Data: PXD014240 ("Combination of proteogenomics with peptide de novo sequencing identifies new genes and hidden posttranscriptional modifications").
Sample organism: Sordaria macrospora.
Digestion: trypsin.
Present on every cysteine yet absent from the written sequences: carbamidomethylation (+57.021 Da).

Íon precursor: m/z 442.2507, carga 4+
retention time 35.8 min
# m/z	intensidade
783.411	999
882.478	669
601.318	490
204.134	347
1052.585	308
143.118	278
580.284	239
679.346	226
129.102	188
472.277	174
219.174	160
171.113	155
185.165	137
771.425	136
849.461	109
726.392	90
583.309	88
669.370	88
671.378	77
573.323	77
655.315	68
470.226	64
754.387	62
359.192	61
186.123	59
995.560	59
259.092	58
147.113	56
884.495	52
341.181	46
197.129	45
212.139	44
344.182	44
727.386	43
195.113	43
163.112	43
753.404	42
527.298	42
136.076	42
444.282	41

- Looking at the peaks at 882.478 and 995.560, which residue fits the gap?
  The distance between the peaks is 113.082, which fits the residue mass of leucine or isoleucine (L/I), 113.084.

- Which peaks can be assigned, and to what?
  y1 at 147.11, y2 at 204.13, y6 at 669.37, y7 at 726.39, y8 at 783.41, y9 at 882.48, y10 at 995.56, y11 at 1052.59, b3 at 359.19, b4 at 472.28, b5 at 601.32, b7 at 771.43, y1-H2O at 129.10, y2-H2O at 186.12, b2-H2O at 212.14, b3-H2O at 341.18, b5-H2O at 583.31, a4 at 444.28, a5 at 573.32, internal IG-CO at 143.12, internal IG at 171.11, internal TEI at 344.18

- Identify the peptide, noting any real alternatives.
  KTEIEIGIVGGPRPDGK (prob. 99%)

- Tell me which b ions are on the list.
  b3, b4, b5 and b7.

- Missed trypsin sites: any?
  Number missed: 1, directly after K1.